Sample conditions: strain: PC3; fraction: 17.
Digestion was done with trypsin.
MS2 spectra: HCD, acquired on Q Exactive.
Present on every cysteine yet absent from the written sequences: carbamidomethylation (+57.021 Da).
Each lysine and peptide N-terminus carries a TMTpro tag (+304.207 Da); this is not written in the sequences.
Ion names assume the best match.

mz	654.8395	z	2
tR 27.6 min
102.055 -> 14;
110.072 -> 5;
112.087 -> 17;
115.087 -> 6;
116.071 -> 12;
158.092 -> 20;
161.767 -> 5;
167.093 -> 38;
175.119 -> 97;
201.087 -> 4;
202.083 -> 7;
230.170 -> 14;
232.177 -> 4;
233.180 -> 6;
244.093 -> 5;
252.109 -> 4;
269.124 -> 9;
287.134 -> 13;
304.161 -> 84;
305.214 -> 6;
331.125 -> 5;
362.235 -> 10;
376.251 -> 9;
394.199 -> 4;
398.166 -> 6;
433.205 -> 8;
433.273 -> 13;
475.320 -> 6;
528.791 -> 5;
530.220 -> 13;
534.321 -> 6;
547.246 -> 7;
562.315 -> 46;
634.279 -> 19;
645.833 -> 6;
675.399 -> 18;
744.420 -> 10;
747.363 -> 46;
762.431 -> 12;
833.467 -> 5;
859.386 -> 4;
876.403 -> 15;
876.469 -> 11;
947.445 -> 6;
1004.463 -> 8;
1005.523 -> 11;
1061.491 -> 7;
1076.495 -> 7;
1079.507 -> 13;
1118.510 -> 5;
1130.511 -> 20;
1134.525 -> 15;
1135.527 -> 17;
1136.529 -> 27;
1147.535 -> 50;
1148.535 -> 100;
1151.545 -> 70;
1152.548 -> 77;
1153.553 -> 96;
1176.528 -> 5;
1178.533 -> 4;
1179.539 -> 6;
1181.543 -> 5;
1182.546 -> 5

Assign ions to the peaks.
102.06 [immonium E], 112.09 [immonium R-NH3], 158.09 [y1-NH3+], 175.12 [y1+], 287.13 [y2-NH3+], 304.16 [y2+], 305.21 [intact tag], 331.13 [int(SNE)], 362.24 [b1+], 433.21 [y3+], 433.27 [b2+], 530.22 [y4-NH3+], 534.32 [a3+], 547.25 [y4+], 562.32 [b3+], 634.28 [y5+], 645.83 [p-H2O++], 675.40 [b4+], 744.42 [b5-H2O+], 747.36 [y6+], 762.43 [b5+], 859.39 [y7-NH3+], 876.40 [y7+], 876.47 [b6+], 947.45 [y8+], 1005.52 [b7+]

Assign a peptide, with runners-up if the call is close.
GAELSNEER
Probability correct: 99%

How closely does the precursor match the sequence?
A theoretical m/z of 654.8394 puts the error at +0.2 ppm.

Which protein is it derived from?
14-3-3 protein theta (YWHAQ, P27348), residues 33 to 41; it is shared, with other genes numbering 1.